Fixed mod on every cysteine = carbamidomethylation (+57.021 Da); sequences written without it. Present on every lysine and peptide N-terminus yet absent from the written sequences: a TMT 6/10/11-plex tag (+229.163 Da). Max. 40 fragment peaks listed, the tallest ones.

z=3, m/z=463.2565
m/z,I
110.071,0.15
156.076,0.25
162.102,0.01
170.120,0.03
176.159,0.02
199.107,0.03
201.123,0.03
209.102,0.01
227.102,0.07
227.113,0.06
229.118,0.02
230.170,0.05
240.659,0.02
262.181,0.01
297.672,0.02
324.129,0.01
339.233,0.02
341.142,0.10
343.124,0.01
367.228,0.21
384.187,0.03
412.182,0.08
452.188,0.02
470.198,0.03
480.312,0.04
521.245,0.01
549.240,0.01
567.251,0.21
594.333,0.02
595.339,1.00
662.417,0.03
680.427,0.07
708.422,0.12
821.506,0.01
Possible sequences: {"HIDILPENAH": 0.99}
Mods: only the fixed ones
Elemental formula: C59[13C]4H99N16[15N]O18
Mass error: +1.3 ppm
Measured neutral mass: 1386.748 Da
Peptide ends: one end was not made by the enzyme
Assignments: 156.076 is y1 | 227.113 is y2 | 470.198 is y4 | 567.251 is y5 | 367.228 is b1 | 480.312 is b2 | 240.659 is b2^2 | 595.339 is b3 | 708.422 is b4 | 821.506 is b5 | 209.102 is y2-18 | 324.129 is y3-17 | 452.188 is y4-18 | 549.240 is y5-18 | 339.233 is a1 | 680.427 is a4 | 199.107 is int. PE-28 | 201.123 is int. ID-28 | 227.102 is int. PE | 229.118 is int. ID | 341.142 is int. PEN | 412.182 is int. PENA | 110.071 is imm H | 230.170 is tag ion

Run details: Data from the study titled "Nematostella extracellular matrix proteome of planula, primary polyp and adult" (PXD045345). The sample comes from Nematostella vectensis. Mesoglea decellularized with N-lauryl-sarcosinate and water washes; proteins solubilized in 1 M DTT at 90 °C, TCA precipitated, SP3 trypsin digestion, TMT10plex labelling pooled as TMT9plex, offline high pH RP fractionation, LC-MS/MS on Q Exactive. Sample details: material: decellularized mesoglea (extracellular matrix). Digestion was done with trypsin. The spectra were recorded on Q Exactive.